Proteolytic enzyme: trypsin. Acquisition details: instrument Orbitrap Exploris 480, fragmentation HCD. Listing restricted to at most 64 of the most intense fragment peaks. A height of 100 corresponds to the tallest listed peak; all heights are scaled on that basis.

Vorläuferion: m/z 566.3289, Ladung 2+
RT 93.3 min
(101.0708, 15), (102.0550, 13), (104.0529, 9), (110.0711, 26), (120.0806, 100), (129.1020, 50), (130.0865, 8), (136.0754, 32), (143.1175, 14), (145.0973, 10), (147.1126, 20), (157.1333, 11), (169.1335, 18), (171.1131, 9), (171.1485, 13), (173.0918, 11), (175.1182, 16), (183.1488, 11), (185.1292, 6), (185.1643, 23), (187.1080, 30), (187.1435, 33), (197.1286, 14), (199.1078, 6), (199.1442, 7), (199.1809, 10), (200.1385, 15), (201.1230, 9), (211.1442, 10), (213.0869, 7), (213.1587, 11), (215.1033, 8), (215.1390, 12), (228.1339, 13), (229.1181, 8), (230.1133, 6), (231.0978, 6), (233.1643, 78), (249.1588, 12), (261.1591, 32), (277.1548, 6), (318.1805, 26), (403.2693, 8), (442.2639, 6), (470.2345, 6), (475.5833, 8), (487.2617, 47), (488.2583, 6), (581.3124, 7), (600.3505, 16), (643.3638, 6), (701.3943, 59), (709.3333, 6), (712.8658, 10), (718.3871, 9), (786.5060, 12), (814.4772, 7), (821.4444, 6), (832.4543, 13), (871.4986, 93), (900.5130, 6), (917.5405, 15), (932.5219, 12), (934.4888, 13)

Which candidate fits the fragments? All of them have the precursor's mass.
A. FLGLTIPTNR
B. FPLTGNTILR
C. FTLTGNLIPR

FLGLTIPTNR (A). Tally of matched b and y ions: 8 for A, 1 for B and 2 for C.

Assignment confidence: confident, 99%
Explained peaks:
m/z 120.0806: imm(F)
m/z 143.1175: int. LG-CO
m/z 171.1131: int. LG
m/z 175.1182: y(1)
m/z 183.1488: int. IP-CO
m/z 187.1435: int. LT-CO
m/z 197.1286: int. LT-H2O
m/z 199.1078: int. PT
m/z 211.1442: int. IP
m/z 215.1390: int. LT
m/z 233.1643: a(2)
m/z 261.1591: b(2)
m/z 318.1805: b(3)
m/z 470.2345: y(4)-NH3
m/z 487.2617: y(4)
m/z 600.3505: y(5)
m/z 701.3943: y(6)
m/z 814.4772: y(7)
m/z 871.4986: y(8)